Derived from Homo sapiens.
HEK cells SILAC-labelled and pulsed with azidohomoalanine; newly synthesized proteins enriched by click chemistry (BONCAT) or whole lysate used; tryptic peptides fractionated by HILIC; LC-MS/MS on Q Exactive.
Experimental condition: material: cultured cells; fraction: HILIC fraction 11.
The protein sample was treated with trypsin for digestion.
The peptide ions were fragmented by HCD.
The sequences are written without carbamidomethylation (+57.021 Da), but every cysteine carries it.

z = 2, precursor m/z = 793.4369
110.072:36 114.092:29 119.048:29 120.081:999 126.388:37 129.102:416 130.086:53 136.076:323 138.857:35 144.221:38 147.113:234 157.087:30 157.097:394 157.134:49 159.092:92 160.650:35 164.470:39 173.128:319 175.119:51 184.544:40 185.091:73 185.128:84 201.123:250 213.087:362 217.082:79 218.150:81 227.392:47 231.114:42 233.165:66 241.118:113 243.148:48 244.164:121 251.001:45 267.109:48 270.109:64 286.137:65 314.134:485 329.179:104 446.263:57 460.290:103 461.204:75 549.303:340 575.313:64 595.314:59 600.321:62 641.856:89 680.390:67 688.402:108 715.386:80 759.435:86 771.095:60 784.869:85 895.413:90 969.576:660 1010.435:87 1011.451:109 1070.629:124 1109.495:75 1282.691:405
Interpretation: (carb)-LFPDTPLALDANKK, probability 99%
Mods: carbamylation on the N-terminus
Theoretical neutral mass: 1584.8512 Da
Error: +5.1 ppm
Bond coverage: 9 of 13
From protein: Interleukin enhancer-binding factor 3 (ILF3, Q12906)
Protein's organism: Homo sapiens
Order not shown by the fragments: P3-D4, P6-L7, A11-K13
Ions assigned: 120.081 imm. F; 129.102 a1; 130.086 y1-NH3; 147.113 y1; 157.097 b1; 157.134 int. LA-CO; 185.091 int. PD-CO; 185.128 int. LA; 213.087 int. PD; 217.082 int. DT; 314.134 int. PDT; 460.290 y4; 461.204 int. FPDT; 575.313 y5; 641.856 y12(2+); 688.402 y6; 715.386 y13(2+); 759.435 y7; 969.576 y9; 1070.629 y10; 1282.691 y12